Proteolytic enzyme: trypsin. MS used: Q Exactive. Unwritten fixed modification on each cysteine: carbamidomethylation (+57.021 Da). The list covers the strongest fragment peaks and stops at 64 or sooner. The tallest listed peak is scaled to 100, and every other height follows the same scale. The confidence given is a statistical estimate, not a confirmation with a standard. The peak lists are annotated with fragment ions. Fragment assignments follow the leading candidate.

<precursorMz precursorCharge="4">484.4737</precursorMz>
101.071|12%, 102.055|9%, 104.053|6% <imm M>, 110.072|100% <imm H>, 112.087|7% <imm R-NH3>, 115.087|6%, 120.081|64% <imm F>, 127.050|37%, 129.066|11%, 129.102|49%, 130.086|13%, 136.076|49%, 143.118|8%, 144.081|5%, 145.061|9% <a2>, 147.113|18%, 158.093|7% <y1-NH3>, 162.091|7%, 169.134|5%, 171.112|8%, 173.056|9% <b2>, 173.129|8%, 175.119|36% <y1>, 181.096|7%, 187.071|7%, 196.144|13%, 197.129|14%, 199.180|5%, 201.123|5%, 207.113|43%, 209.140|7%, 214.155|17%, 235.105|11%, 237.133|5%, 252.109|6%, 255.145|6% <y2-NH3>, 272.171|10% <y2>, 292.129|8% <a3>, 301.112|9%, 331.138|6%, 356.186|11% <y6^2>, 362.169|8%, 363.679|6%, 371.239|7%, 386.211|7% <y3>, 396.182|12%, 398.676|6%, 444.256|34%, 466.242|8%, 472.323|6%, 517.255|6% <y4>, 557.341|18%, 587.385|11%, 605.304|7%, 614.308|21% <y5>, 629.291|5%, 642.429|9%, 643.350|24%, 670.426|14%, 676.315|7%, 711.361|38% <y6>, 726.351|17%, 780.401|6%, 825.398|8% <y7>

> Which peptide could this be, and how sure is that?
GDFTCHVGVHNPPMNPR (high, 99%)

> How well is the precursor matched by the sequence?
Theoretical m/z 484.4742; mass error -1.0 ppm.

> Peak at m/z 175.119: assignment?
m/z 175.119 corresponds to y1, i.e. the last residue (R), charge 1+.